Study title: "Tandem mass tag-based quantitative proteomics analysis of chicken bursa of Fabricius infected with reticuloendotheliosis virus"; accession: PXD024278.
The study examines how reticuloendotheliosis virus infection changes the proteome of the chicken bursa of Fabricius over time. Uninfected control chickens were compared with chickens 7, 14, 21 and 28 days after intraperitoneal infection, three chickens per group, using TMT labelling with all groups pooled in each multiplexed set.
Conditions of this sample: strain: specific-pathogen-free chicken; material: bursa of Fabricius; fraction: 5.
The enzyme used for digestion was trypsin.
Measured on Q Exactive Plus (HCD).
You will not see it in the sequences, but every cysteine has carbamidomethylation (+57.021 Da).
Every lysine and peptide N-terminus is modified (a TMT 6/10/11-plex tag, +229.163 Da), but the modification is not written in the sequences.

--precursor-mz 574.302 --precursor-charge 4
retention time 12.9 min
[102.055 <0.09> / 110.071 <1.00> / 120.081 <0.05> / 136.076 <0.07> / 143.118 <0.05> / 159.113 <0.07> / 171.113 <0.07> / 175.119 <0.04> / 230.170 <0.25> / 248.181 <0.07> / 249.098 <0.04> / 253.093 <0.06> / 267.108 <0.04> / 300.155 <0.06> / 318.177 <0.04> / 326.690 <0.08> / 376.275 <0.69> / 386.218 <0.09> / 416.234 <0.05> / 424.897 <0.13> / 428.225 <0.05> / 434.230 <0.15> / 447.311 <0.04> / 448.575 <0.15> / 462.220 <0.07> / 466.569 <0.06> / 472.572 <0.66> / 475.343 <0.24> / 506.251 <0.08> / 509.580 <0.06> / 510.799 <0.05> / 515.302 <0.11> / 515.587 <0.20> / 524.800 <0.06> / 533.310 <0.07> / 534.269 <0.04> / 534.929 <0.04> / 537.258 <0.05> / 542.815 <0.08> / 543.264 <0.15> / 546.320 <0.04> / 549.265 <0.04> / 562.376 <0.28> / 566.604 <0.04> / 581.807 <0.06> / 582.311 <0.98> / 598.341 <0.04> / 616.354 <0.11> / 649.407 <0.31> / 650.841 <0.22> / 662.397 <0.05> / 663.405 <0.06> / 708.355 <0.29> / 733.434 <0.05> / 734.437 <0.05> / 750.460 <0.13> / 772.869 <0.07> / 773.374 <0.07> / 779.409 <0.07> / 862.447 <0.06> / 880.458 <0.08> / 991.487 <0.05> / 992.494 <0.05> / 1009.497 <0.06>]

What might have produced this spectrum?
{"HERPWLDHDETSSVK": "99%"}

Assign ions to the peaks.
y1 +K 376.28 | y2 +V 475.34 | y3 +S 562.38 | y4 +S 649.41 | y5 +T 750.46 | b3^2+ +HER 326.69 | b6^2+ +PWL 524.80 | b7^2+ +D 582.31 | b8^2+ +H 650.84 | b8^3+ 434.23 | b9^2+ +D 708.36 | b9^3+ 472.57 | b10^2+ +E 772.87 | b10^3+ 515.59 | b11^3+ +T 549.27 | y5-NH3 733.43 | b3-NH3^2+ 318.18 | internal DH 253.09 | imm E 102.06 | imm H 110.07 | tag ion 230.17 | b10^2+ isotope 773.37

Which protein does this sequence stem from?
La ribonucleoprotein 1, translational regulator (LARP1, A0A8V0Z015), residues 277 to 291.

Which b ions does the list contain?
b3, b6, b7, b8, b9, b10 and b11.

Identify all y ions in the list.
y1, y2, y3, y4 and y5.

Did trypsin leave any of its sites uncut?
No missed cleavages.